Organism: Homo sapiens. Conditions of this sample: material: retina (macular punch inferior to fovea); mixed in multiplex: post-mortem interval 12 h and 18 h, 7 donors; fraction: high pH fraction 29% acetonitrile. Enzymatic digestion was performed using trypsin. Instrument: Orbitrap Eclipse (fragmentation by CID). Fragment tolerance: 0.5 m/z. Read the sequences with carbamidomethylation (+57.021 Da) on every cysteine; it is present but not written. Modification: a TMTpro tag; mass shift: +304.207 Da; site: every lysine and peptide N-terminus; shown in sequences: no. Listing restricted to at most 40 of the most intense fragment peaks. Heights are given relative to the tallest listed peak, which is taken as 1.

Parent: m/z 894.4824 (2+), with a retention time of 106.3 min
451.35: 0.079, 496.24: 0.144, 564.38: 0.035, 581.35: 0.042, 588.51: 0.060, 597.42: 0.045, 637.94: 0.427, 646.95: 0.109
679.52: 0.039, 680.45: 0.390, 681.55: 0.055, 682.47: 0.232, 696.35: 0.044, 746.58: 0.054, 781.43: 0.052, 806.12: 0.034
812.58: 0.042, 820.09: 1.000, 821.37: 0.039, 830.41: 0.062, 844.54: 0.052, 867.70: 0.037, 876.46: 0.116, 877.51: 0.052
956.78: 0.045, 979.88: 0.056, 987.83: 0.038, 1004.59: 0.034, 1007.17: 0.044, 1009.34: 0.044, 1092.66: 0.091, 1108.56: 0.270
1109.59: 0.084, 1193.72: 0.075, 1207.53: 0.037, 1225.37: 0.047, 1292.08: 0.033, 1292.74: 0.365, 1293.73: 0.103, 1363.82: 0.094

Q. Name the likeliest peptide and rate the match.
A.
#1 YLVPSDITVAQFM: 0.99

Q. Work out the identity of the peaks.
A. {"496.24": "y4", "696.35": "y6", "1108.56": "y10", "1207.53": "y11", "581.35": "b2", "680.45": "b3", "1092.66": "b7", "1193.72": "b8", "1292.74": "b9", "1363.82": "b10", "564.38": "b2-NH3", "681.55": "b3 13C", "1109.59": "y10 13C", "1293.73": "b9 13C"}

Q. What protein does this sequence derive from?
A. Gamma-aminobutyric acid receptor-associated protein-like 2 (GABARAPL2, P60520), residues 49 to 61.